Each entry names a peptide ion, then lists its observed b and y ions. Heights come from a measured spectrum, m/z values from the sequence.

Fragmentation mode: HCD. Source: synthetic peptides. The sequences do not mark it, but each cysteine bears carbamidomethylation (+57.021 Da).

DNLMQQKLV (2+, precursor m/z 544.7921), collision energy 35
118.0863 : 14 = y1
230.0771 : 100 = b2
231.1703 : 11 = y2
308.1949 : 1 = y5++
343.1612 : 39 = b3
359.2653 : 16 = y3
373.7151 : 1 = y6++
429.7105 : 1 = b7++
430.2571 : 1 = y7++
474.2017 : 7 = b4
487.3239 : 6 = y4
602.2603 : 4 = b5
615.3824 : 7 = y5
730.3188 : 5 = b6
746.4229 : 11 = y6
858.4138 : 2 = b7
859.5070 : 3 = y7
971.4979 : 4 = b8

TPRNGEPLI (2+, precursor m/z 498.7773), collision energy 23
132.1019 : 26 = y1
245.1860 : 3 = y2
328.1616 : 5 = b6++
342.2387 : 48 = y3
376.6879 : 100 = b7++
433.2299 : 89 = b8++
655.3158 : 82 = b6
752.3686 : 4 = b7
865.4526 : 48 = b8

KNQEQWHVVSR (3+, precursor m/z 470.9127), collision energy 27
175.1190 : 8 = y1
230.6475 : 1 = y4++
243.1452 : 3 = b2
262.1510 : 14 = y2
299.1770 : 32 = y5++
314.6561 : 1 = b5++
361.2194 : 56 = y3
371.2037 : 3 = b3
392.2166 : 12 = y6++
407.6957 : 1 = b6++
456.2459 : 9 = y7++
460.2878 : 100 = y4
476.2252 : 40 = b7++
500.2463 : 5 = b4
520.7672 : 15 = y8++
525.7594 : 11 = b8++
575.2936 : 3 = b9++
584.7965 : 20 = y9++
597.3467 : 47 = y5
618.8096 : 1 = b10++
628.3049 : 12 = b5
641.8180 : 98 = y10++
783.4260 : 15 = y6
814.3842 : 12 = b6
911.4846 : 8 = y7
951.4431 : 1 = b7
1040.5272 : 8 = y8
1050.5116 : 1 = b8

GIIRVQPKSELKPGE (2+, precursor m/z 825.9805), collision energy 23
148.0604 : 1 = y1
302.1347 : 24 = y3
430.2296 : 4 = y4
543.3137 : 4 = y5
611.3693 : 3 = b11++
667.4250 : 8 = b6
675.4168 : 100 = b12++
723.9432 : 4 = b13++
752.4539 : 4 = b14++
759.3883 : 2 = y7
892.5727 : 2 = b8
984.5360 : 3 = y9
1108.6473 : 6 = b10
1221.7313 : 4 = b11
1349.8263 : 14 = b12

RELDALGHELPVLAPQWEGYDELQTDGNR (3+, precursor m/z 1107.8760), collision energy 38
175.1190 : 17 = y1
286.1510 : 2 = b2
346.1833 : 56 = y3
446.7354 : 36 = b8++
461.2103 : 2 = y4
511.2567 : 100 = b9++
514.2620 : 29 = b4
562.2579 : 9 = y5
567.7988 : 41 = b10++
585.2991 : 6 = b5
616.3251 : 17 = b11++
665.8593 : 8 = b12++
690.3165 : 5 = y6
698.3832 : 10 = b6
755.4046 : 52 = b7
803.4006 : 11 = y7
892.4636 : 11 = b8
932.4432 : 22 = y8
1021.5061 : 24 = b9
1047.4701 : 7 = y9
1134.5902 : 14 = b10
1210.5334 : 2 = y10
1267.5549 : 17 = y11
1396.5975 : 7 = y12
1443.7954 : 2 = b13
1514.8325 : 2 = b14
1582.6769 : 7 = y13
1807.7882 : 4 = y15

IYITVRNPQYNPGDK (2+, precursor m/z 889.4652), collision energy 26
147.1128 : 18 = y1
277.1547 : 10 = b2
416.2140 : 100 = y4
530.2569 : 25 = y5
594.7914 : 5 = y10++
693.3203 : 9 = y6
746.4559 : 5 = b6
751.3915 : 22 = y13++
832.9232 : 6 = y14++
860.4988 : 23 = b7
918.4316 : 21 = y8
1085.6102 : 15 = b9
1248.6736 : 25 = b10
1362.7164 : 56 = b11

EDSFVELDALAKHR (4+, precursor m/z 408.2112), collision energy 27
156.5926 : 1 = y2++
175.1190 : 18 = y1
220.6400 : 1 = y3++
245.0768 : 7 = b2
256.1586 : 4 = y4++
308.5189 : 5 = y8+++
312.1779 : 22 = y2
312.7007 : 14 = y5++
332.1089 : 21 = b3
348.2192 : 41 = y6++
384.5559 : 2 = y10+++
405.7327 : 80 = y7++
440.2728 : 22 = y3
462.2747 : 100 = y8++
479.1772 : 22 = b4
511.3099 : 47 = y4
526.7960 : 99 = y9++
576.3302 : 6 = y10++
578.2457 : 10 = b5
624.3940 : 17 = y5
695.4311 : 10 = y6
707.2883 : 3 = b6
810.4581 : 16 = y7

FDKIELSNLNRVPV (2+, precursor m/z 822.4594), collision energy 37
215.1390 : 60 = y2
263.1026 : 11 = b2
314.2074 : 3 = y3
391.1976 : 22 = b3
470.3085 : 8 = y4
504.2816 : 49 = b4
584.3515 : 17 = y5
633.3243 : 19 = b5
665.8593 : 7 = b11++
691.4117 : 3 = y12++
697.4355 : 11 = y6
715.3936 : 2 = b12++
746.4083 : 5 = b6
811.4785 : 18 = y7
833.4404 : 2 = b7
898.5105 : 81 = y8
1011.5945 : 61 = y9
1140.6372 : 100 = y10
1253.7212 : 42 = y11
1330.7114 : 8 = b11
1381.8162 : 2 = y12

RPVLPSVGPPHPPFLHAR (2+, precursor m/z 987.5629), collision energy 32
175.1190 : 60 = y1
246.1561 : 12 = y2
254.1611 : 9 = b2
353.2296 : 6 = b3
383.2150 : 7 = y3
466.3136 : 21 = b4
569.3300 : 7 = b11++
584.8223 : 5 = y10++
650.3984 : 7 = b6
739.9170 : 18 = b14++
749.4669 : 9 = b7
754.9097 : 33 = y14++
796.4590 : 19 = b15++
806.4883 : 16 = b8
811.4517 : 11 = y15++
837.4730 : 51 = y7
864.9885 : 44 = b16++
900.5070 : 36 = b17++
909.5123 : 100 = y17++
1000.5938 : 7 = b10
1137.6527 : 91 = b11
1168.6375 : 29 = y10
1225.6589 : 27 = y11
1324.7273 : 9 = y12
1411.7593 : 8 = y13
1478.8267 : 6 = b14
1508.8121 : 65 = y14
1591.9108 : 11 = b15
1621.8961 : 11 = y15
1720.9646 : 12 = y16
1800.0067 : 19 = b17
1818.0173 : 36 = y17

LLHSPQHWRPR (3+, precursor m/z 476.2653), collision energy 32
175.1190 : 4 = y1
227.1754 : 3 = b2
272.1717 : 5 = y2
307.6797 : 1 = y4++
364.2343 : 9 = b3
376.2092 : 2 = y5++
428.2728 : 1 = y3
440.2385 : 2 = y6++
451.2664 : 1 = b4
488.7648 : 62 = y7++
532.2808 : 100 = y8++
600.8103 : 79 = y9++
614.3521 : 3 = y4
657.3524 : 10 = y10++
751.4111 : 2 = y5
976.5224 : 4 = y7
1063.5544 : 1 = y8

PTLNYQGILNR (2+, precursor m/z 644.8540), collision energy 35
175.1190 : 87 = y1
199.1077 : 92 = b2
289.1619 : 26 = y2
312.1918 : 13 = b3
402.2459 : 28 = y3
426.2347 : 25 = b4
489.2618 : 7 = y8++
515.3300 : 7 = y4
572.3515 : 80 = y5
589.2980 : 9 = b5
596.3276 : 7 = y10++
700.4100 : 55 = y6
717.3566 : 9 = b6
863.4734 : 79 = y7
977.5163 : 100 = y8
1090.6003 : 65 = y9
1191.6481 : 46 = y10

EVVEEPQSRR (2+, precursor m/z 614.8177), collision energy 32
175.1190 : 49 = y1
229.1183 : 100 = b2
322.1854 : 89 = y5++
328.1867 : 18 = b3
386.7067 : 70 = y6++
451.2279 : 24 = y7++
457.2293 : 14 = b4
500.7621 : 44 = y8++
550.2964 : 70 = y9++
643.3634 : 43 = y5
772.4060 : 11 = y6
901.4486 : 15 = y7
1000.5170 : 21 = y8
1054.5164 : 12 = b9

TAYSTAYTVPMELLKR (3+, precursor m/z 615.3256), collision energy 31
173.0921 : 32 = b2
175.1190 : 6 = y1
303.2139 : 2 = y2
336.1554 : 10 = b3
416.2980 : 3 = y3
423.1874 : 6 = b4
443.7626 : 32 = y7++
493.2968 : 5 = y8++
524.2351 : 2 = b5
529.3820 : 4 = y4
543.8206 : 3 = y9++
595.2722 : 2 = b6
625.3523 : 11 = y10++
658.4246 : 5 = y5
660.8708 : 8 = y11++
711.3947 : 11 = y12++
754.9107 : 17 = y13++
789.4651 : 6 = y6
836.4424 : 16 = y14++
871.9609 : 2 = y15++
886.5179 : 100 = y7
985.5863 : 13 = y8
1086.6340 : 20 = y9
1249.6973 : 10 = y10
1320.7344 : 2 = y11